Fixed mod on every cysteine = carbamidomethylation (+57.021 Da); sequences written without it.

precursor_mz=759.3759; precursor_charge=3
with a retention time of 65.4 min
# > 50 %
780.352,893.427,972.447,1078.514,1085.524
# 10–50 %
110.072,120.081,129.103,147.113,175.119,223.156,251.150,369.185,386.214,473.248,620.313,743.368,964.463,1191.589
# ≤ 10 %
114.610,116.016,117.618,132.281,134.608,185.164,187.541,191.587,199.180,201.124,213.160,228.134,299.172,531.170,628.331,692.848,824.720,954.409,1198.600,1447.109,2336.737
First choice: HLYTLDGGDIINALCFSPNR (prob. 0.99)
Mods: only the fixed ones
Molecular formula: C100H154N28O31S
Explained intensity: 79%
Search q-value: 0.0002
Explained peaks: 110.072 Imm-H | 120.081 Imm-F | 175.119 y1 | 223.156 a2 | 228.134 internal IN | 251.150 b2 | 299.172 internal INA | 369.185 y3-NH3 | 386.214 y3 | 473.248 y4 | 620.313 y5 | 743.368 b6 | 780.352 y6 | 893.427 y7 | 964.463 y8 | 972.447 b9 | 1078.514 y9 | 1085.524 b10 | 1191.589 y10 | 1198.600 b11

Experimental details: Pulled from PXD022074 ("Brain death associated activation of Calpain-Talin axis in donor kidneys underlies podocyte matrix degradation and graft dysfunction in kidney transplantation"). Sample from Homo sapiens. Conditions of this sample: run type: fraction series; material: kidney cortex biopsy, pooled; fraction: gel slice 17. Cleavage enzyme: trypsin. Recorded on Q Exactive HF.